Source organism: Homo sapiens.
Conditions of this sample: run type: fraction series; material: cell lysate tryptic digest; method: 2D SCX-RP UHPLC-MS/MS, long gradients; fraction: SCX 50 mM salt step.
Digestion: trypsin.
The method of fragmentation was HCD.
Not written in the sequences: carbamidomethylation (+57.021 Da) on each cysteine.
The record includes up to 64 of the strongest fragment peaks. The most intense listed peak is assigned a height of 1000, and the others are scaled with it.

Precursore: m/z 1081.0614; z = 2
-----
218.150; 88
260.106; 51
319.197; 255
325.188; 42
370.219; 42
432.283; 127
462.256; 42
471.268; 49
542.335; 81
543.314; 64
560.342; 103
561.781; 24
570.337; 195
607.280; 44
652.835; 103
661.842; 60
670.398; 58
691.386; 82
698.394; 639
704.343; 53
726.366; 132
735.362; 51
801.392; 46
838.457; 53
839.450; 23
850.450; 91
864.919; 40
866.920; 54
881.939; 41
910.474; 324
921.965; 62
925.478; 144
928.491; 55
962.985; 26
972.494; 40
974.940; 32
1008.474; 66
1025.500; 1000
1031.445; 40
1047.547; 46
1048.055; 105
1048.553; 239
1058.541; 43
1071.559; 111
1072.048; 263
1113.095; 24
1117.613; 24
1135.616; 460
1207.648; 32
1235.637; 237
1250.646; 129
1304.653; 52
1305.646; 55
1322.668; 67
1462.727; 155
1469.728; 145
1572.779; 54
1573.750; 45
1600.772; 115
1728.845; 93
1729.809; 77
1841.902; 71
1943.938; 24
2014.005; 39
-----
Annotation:
y2	218.150
int. MQ	260.106
y3	319.197
int. VQP	325.188
b3	370.219
y4	432.283
b4	471.268
y5-H2O	542.335
y5-NH3	543.314
y5	560.342
b10 2+	561.781
b5	570.337
b12-H2O 2+	652.835
b12 2+	661.842
a6	670.398
y6	691.386
b6	698.394
int. PISFMQ	704.343
b13-H2O 2+	726.366
b13 2+	735.362
y7	838.457
b15 2+	864.919
b8	910.474
y8	925.478
b17-H2O 2+	962.985
b9-NH3	1008.474
b9	1025.500
precursor-H2O 2+	1071.559
precursor-NH3 2+	1072.048
y10-H2O	1117.613
y10	1135.616
a11	1207.648
b11	1235.637
y11	1250.646
b12-H2O	1304.653
b12-NH3	1305.646
b12	1322.668
y13	1462.727
b13	1469.728
y14-H2O	1572.779
y14-NH3	1573.750
b14	1600.772
b15	1728.845
b16	1841.902
b18	2014.005
Best hit: RNVTVQPDDPISFMQLTAK with an M+1 precursor, probability 90%
Modifications: none; Formula: C94H154N26O30S; Theoretical neutral mass: 2159.1045 Da; Backbone bonds with an ion: 15 of 18; Neutral mass: 2160.108 Da (M+1 peak); Order not shown by the fragments: R1-V3, P7-D8